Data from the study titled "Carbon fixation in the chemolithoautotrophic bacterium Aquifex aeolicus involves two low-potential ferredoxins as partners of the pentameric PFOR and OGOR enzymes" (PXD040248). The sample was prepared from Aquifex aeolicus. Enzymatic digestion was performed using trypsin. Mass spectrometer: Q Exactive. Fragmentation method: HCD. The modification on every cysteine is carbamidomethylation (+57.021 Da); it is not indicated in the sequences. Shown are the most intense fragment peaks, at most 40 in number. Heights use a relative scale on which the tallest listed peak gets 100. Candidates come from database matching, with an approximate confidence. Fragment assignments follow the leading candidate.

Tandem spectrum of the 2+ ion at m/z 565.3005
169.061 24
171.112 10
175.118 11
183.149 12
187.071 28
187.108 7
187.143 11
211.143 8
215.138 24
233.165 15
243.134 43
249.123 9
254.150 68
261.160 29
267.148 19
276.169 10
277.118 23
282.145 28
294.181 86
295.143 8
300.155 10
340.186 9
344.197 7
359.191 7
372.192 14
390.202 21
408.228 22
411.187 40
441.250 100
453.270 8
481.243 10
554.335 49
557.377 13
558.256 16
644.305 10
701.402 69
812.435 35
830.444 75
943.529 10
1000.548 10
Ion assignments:
- 294.181: y2
- 441.250: y3
- 554.335: y4
- 701.402: y5
- 830.444: y6
- 943.529: y7
- 1000.548: y8
- 187.071: b2
- 300.155: b3
- 276.169: y2-H2O
- 812.435: y6-H2O
- 169.061: b2-H2O
- 282.145: b3-H2O
- 411.187: b4-H2O
- 558.256: b5-H2O
- 171.112: internal-GI
- 215.138: internal-IE-CO
- 233.165: internal-FI-CO
- 243.134: internal-IE
- 249.123: internal-EF-CO
- 261.160: internal-FI
- 267.148: internal-FF-CO
- 277.118: internal-EF
- 295.143: internal-FF
- 372.192: internal-IEF-H2O
- 390.202: internal-IEF
- 408.228: internal-FIF
Match: EGIEFIFFK
Match confidence: secure, 99%
PTMs: none; Formula: C57H80N10O14; Calculated monoisotopic mass: 1128.5855 Da; Error: +0.8 ppm; Share of listed intensity explained: 82%; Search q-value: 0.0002; Source protein: PhoH-like protein (phoH, O67366); Location: 299-307; Species: Aquifex aeolicus; Order taken from the database: F8-K9